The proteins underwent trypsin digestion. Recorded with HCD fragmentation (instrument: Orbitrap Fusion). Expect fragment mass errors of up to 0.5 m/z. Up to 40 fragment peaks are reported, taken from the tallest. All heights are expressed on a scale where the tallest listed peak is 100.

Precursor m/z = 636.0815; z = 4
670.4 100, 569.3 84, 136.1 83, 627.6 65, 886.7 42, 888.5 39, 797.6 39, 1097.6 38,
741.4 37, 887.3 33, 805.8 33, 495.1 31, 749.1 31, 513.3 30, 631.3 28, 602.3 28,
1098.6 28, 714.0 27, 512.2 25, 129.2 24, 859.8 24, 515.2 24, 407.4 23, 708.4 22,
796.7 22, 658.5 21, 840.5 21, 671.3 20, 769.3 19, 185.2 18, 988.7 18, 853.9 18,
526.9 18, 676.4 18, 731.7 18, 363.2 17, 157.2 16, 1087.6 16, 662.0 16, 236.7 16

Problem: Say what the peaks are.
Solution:
y(6): 670.4
y(5): 569.3
imm(Y): 136.1
b(10): 1097.6
b(16)²⁺: 887.3
b(15)²⁺: 805.8
b(14)²⁺: 749.1
b(10)+i: 1098.6
y(13)-H2O²⁺: 714.0
y(4): 512.2
b(15)-H2O²⁺: 796.7
y(6)+i: 671.3
y(7): 769.3
y(1)-H2O: 157.2
b(12)-H2O²⁺: 662.0

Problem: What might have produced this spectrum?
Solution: QRGQESQALVKDGVLYVTGSYSR
Match probability: 99%

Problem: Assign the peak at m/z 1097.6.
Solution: Ion b(10) is the peak at m/z 1097.6: the first 10 residues (QRGQESQALV), charge 1+.

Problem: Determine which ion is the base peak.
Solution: The peak at m/z 670.4 is assigned to y(6), which represents the last 6 residues (TGSYSR), charge 1+.